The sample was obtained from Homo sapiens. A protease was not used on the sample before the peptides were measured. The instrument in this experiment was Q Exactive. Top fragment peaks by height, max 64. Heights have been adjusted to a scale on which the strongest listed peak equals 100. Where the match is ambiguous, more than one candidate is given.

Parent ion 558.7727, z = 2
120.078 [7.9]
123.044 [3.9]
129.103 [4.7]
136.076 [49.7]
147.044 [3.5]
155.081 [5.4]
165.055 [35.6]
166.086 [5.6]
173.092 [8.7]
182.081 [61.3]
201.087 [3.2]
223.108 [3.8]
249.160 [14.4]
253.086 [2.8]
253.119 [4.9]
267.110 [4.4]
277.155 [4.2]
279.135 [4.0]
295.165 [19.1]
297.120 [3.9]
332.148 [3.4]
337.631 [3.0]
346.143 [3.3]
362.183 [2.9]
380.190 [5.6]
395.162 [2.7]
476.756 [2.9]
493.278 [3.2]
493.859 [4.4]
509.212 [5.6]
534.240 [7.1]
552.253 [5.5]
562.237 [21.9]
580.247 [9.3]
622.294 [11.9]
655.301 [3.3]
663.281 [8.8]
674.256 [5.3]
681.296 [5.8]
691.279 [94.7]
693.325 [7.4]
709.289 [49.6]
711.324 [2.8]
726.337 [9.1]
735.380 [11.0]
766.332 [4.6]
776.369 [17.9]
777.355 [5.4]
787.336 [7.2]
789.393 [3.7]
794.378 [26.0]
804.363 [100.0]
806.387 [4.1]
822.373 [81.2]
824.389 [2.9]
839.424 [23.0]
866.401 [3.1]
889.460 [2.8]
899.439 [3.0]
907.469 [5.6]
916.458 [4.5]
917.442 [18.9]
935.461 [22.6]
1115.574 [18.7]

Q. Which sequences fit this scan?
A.
1. EANQHELLY (prob. 99%)

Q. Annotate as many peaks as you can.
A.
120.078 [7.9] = unassigned
123.044 [3.9] = unassigned
129.103 [4.7] = unassigned
136.076 [49.7] = imm Y
147.044 [3.5] = unassigned
155.081 [5.4] = unassigned
165.055 [35.6] = unassigned
166.086 [5.6] = unassigned
173.092 [8.7] = a2
182.081 [61.3] = y1
201.087 [3.2] = b2
223.108 [3.8] = unassigned
249.160 [14.4] = unassigned
253.086 [2.8] = unassigned
253.119 [4.9] = unassigned
267.110 [4.4] = int HE
277.155 [4.2] = y2-H2O
279.135 [4.0] = unassigned
295.165 [19.1] = y2
297.120 [3.9] = b3-H2O
332.148 [3.4] = unassigned
337.631 [3.0] = unassigned
346.143 [3.3] = b6-H2O²⁺
362.183 [2.9] = int HEL-H2O
380.190 [5.6] = int HEL
395.162 [2.7] = unassigned
476.756 [2.9] = unassigned
493.278 [3.2] = int HELL
493.859 [4.4] = unassigned
509.212 [5.6] = int NQHE
534.240 [7.1] = unassigned
552.253 [5.5] = a5
562.237 [21.9] = b5-H2O
580.247 [9.3] = b5
622.294 [11.9] = unassigned
655.301 [3.3] = unassigned
663.281 [8.8] = unassigned
674.256 [5.3] = unassigned
681.296 [5.8] = a6
691.279 [94.7] = b6-H2O
693.325 [7.4] = unassigned
709.289 [49.6] = b6
711.324 [2.8] = unassigned
726.337 [9.1] = unassigned
735.380 [11.0] = unassigned
766.332 [4.6] = unassigned
776.369 [17.9] = unassigned
777.355 [5.4] = unassigned
787.336 [7.2] = unassigned
789.393 [3.7] = unassigned
794.378 [26.0] = a7
804.363 [100.0] = b7-H2O
806.387 [4.1] = unassigned
822.373 [81.2] = b7
824.389 [2.9] = unassigned
839.424 [23.0] = unassigned
866.401 [3.1] = unassigned
889.460 [2.8] = unassigned
899.439 [3.0] = unassigned
907.469 [5.6] = unassigned
916.458 [4.5] = y7
917.442 [18.9] = b8-H2O
935.461 [22.6] = b8
1115.574 [18.7] = unassigned

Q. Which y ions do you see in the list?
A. y1, y2 and y7.

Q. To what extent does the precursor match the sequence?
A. Using the theoretical m/z of 558.7696, one obtains an error of +5.5 ppm.